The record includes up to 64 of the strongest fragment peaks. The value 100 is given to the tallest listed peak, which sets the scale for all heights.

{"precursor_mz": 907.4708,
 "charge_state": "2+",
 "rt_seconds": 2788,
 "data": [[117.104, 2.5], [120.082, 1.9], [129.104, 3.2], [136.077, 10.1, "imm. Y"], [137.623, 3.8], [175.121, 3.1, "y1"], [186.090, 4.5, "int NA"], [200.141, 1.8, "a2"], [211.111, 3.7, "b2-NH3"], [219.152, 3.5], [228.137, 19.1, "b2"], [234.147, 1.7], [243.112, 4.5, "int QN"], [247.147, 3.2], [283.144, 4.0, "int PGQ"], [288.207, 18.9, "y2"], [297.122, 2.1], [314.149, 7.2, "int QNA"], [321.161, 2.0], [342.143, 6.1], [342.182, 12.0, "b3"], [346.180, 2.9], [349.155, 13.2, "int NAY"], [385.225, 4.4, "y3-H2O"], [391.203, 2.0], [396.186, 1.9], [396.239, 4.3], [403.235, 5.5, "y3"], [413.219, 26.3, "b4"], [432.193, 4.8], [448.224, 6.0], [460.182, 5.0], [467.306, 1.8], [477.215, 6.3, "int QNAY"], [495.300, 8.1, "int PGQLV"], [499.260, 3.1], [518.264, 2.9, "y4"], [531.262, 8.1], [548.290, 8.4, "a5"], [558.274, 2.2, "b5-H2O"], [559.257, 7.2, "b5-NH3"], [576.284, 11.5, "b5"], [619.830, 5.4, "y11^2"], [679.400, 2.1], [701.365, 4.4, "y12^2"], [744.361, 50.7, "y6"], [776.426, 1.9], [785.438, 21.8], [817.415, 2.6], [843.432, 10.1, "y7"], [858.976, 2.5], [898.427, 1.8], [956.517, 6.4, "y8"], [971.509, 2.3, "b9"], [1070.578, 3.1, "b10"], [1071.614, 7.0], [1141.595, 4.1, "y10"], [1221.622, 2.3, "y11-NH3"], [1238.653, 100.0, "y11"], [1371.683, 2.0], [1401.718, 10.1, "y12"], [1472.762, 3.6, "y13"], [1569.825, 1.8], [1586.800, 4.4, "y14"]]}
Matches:
#1 VQNAYPGQLVPEDDIR 0.99
Mods: none
Precursor error: +14.6 ppm
Intensity explained: 78%
Bond coverage: 12 of 15
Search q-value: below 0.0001
Order not fixed by the main ion series: V1-Q2, G7-Q8, P11-E12

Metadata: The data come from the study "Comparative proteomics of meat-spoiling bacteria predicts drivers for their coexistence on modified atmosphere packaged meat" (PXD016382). Recorded for this sample: material: bacterial cells; medium: meat simulation medium; time: exponential growth phase. Digestion enzyme: trypsin. Instrument and fragmentation method: Q Exactive HF-X, HCD.